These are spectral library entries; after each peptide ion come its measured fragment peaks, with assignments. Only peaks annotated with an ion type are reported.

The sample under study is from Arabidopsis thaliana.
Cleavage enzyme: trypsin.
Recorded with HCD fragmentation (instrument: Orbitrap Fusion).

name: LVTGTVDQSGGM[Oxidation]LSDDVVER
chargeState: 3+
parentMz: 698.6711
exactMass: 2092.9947
peaks:
- [175.119, 27, "y1+"]
- [185.164, 67, "a2+"]
- [201.122, 14, "int(VT)"]
- [213.159, 27, "b2+"]
- [314.208, 17, "b3+"]
- [403.231, 34, "y3+"]
- [502.301, 26, "y4+"]
- [617.323, 32, "y5+"]
- [732.351, 46, "y6+"]
- [819.387, 100, "y7+"]
- [932.466, 59, "y8+"]
- [1015.510, 17, "b11+"]
Conf.: 99%

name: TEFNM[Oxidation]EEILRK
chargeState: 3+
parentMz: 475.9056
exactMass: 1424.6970
peaks:
- [102.054, 34, "imm. E"]
- [120.080, 69, "imm. F"]
- [147.112, 24, "y1+"]
- [203.103, 100, "a2+"]
- [231.095, 33, "b2+"]
- [492.773, 30, "y8-CH4SO++"]
- [524.781, 33, "y8++"]
- [598.309, 67, "y9++"]
- [658.414, 36, "y5+"]
- [787.464, 38, "y6+"]
Conf.: 99%

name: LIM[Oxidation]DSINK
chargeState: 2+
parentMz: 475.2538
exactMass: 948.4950
peaks:
- [84.080, 36, "imm. K-NH3"]
- [86.096, 100, "imm. L/I"]
- [129.102, 49, "y1-H2O+"]
- [130.086, 30, "y1-NH3+"]
- [147.112, 40, "y1+"]
- [199.180, 51, "a2+"]
- [227.175, 11, "b2+"]
- [261.156, 15, "y2+"]
- [461.272, 6, "y4+"]
- [576.297, 7, "y5+"]
- [659.339, 9, "y6-CH4SO+"]
- [723.334, 14, "y6+"]
Conf.: 99%

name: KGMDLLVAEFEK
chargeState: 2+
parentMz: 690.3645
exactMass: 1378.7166
peaks:
- [102.054, 17, "imm. E"]
- [120.080, 53, "imm. F"]
- [129.102, 100, "y1-H2O+"]
- [130.086, 16, "y1-NH3+"]
- [147.112, 50, "y1+"]
- [258.144, 30, "y2-H2O+"]
- [276.156, 25, "y2+"]
- [423.223, 33, "y3+"]
- [432.193, 26, "b4+"]
- [623.305, 44, "y5+"]
- [658.361, 24, "b6+"]
- [681.848, 20, "precursor-NH3++"]
- [722.370, 43, "y6+"]
- [757.429, 42, "b7+"]
- [948.544, 27, "y8+"]
- [957.506, 53, "b9+"]
- [1063.566, 27, "y9+"]
- [1104.580, 20, "b10+"]
- [1194.601, 32, "y10+"]
- [1251.632, 68, "y11+"]
Conf.: 99%

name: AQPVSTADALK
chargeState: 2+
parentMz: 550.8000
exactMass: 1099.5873
peaks:
- [86.097, 6, "imm. L/I"]
- [129.104, 4, "y1-H2O+"]
- [130.088, 3, "y1-NH3+"]
- [147.115, 6, "y1+"]
- [169.136, 29, "int(PV-CO)"]
- [172.110, 3, "a2+"]
- [183.079, 35, "b2-NH3+"]
- [197.131, 16, "int(PV)"]
- [200.106, 39, "b2+"]
- [284.165, 4, "int(PVS)"]
- [331.239, 7, "y3+"]
- [375.156, 3, "int(STAD)"]
- [385.214, 3, "int(PVST)"]
- [442.257, 5, "y9-H2O++"]
- [446.267, 5, "y4+"]
- [451.260, 40, "y9++"]
- [506.286, 3, "y10-H2O++"]
- [517.307, 4, "y5+"]
- [571.283, 11, "int(PVSTAD)"]
- [618.355, 7, "y6+"]
- [705.389, 62, "y7+"]
- [804.460, 17, "y8+"]
- [883.500, 3, "y9-H2O+"]
- [901.514, 100, "y9+"]
Conf.: 99%